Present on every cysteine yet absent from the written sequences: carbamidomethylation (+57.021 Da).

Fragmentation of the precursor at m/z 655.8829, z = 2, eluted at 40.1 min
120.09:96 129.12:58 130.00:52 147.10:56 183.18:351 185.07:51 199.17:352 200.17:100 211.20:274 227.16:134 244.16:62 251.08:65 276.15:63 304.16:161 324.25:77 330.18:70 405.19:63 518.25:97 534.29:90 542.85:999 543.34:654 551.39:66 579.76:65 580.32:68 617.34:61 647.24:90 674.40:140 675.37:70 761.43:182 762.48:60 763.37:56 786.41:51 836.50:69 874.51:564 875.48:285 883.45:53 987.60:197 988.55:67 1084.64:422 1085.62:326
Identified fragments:
mz,ion
147.10,y1
276.15,y2
405.19,y3
534.29,y4
761.43,y6
874.51,y7
987.60,y8
1084.64,y9
542.85,y9++
227.16,b2
324.25,b3
129.12,y1-H2O
199.17,a2
762.48,y6 iso1
875.48,y7 iso1
988.55,y8 iso1
1085.62,y9 iso1
Putative IDs:
1. LLPILNLEEEK, probability 0.99
Modifications: none | Molecular formula: C60H103N13O19 | Theoretical neutral mass: 1309.7493 Da | Share of listed intensity explained: 59% | Bonds covered: 8 of 10 | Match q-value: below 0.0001 | From protein: AAA family ATPase, CDC48 subfamily (Nmar_0101, A9A140) | Position in protein: 399-409 | Species: Nitrosopumilus maritimus | Order taken from the database: N6-L7

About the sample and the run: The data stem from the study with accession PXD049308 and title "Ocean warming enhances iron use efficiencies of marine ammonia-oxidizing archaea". The sample was prepared from Nitrosopumilus maritimus SCM1. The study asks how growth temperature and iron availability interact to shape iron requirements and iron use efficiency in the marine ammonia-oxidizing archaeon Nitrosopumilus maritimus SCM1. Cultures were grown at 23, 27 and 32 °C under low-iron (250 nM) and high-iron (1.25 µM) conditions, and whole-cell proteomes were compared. Proteins were subjected to digestion with trypsin. MS/MS acquired on Orbitrap Fusion. MS2 resolution: low (0.5 m/z tolerance).